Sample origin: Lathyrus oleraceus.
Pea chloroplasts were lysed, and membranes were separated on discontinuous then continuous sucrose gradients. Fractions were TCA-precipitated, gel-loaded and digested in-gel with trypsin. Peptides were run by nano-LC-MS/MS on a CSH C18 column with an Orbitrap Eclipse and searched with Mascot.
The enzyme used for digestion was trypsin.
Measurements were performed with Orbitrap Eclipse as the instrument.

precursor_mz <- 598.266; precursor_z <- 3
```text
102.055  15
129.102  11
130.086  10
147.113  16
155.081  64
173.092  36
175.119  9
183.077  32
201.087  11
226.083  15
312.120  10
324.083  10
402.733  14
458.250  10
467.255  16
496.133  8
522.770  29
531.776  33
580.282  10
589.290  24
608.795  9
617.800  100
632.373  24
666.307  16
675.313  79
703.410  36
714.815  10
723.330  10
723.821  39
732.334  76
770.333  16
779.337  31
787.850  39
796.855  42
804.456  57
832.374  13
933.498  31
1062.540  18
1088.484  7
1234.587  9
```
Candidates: {"EAENN[+0.9840]GDEETASRLEK": "firm, 99%"}
Formula: C70H113N21O34 | Calculated mass: 1791.7759 Da | Matched intensity: 84% | Bond coverage: 12 of 15 | From protein: Uncharacterized protein (KIW84_030279, A0A9D5AZ73) | Location: 153-168 | Taxon: Pisum sativum | Stretches of unproven order: S12-E15
Peak assignments: a1 at 102.055; y1-18 at 129.102; y1-17 at 130.086; y1 at 147.113; a2 at 173.092; b2-18 at 183.077; b2 at 201.087; b3-18 at 312.120; y7^2 at 402.733; y8-18^2 at 458.250; y8^2 at 467.255; y9-18^2 at 522.770; y9^2 at 531.776; y10-18^2 at 580.282; y10^2 at 589.290; y11-18^2 at 608.795; y11^2 at 617.800; y5 at 632.373; y12-18^2 at 666.307; y12^2 at 675.313; y6 at 703.410; y13-18^2 at 723.330; y13-17^2 at 723.821; y13^2 at 732.334; y14-18^2 at 787.850; y14^2 at 796.855; y7 at 804.456; y15^2 at 832.374; y8 at 933.498; y9 at 1062.540; y11 at 1234.587